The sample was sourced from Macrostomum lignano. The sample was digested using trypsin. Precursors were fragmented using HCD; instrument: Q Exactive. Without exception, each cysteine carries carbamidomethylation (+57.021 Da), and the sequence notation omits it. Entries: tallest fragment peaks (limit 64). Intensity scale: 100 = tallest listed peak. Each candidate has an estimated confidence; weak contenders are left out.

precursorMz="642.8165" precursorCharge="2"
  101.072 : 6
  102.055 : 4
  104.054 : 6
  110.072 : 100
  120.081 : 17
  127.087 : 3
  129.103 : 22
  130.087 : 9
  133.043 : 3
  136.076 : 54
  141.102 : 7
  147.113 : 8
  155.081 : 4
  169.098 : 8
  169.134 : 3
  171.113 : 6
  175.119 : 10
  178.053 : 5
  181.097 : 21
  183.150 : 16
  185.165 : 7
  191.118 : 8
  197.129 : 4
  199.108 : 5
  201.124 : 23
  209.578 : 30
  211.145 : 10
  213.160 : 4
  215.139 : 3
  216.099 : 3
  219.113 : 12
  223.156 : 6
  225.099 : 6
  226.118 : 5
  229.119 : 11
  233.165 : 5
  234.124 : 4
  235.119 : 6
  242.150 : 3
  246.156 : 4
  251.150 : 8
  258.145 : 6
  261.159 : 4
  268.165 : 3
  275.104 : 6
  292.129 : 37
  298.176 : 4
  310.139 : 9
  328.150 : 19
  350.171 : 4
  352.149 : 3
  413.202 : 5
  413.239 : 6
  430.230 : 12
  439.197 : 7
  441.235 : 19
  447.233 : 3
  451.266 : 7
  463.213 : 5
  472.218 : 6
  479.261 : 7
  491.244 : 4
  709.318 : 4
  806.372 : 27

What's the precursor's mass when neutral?
1283.618 Da, the result of (m/z minus 1.00728) times 2.

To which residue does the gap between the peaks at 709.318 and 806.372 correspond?
Spacing 97.054 -> proline (P), residue mass 97.053.

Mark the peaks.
{"147.113": "y1", "491.244": "y4", "709.318": "y6", "806.372": "y7", "472.218": "y8++", "229.119": "b2", "479.261": "b4", "129.103": "y1-H2O", "130.087": "y1-NH3", "258.145": "y2-H2O", "463.213": "y8-H2O++", "201.124": "a2", "451.266": "a4", "101.072": "imm Q", "102.055": "imm E", "104.054": "imm M", "110.072": "imm H"}

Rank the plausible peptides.
1. DLLHPSMSQEK | 0.99

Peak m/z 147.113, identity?
The peak at m/z 147.113 comes from y1, that is, the last residue (K), charge 1+.

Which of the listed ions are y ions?
y1, y4, y6, y7 and y8.

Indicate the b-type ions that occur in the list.
b2 and b4.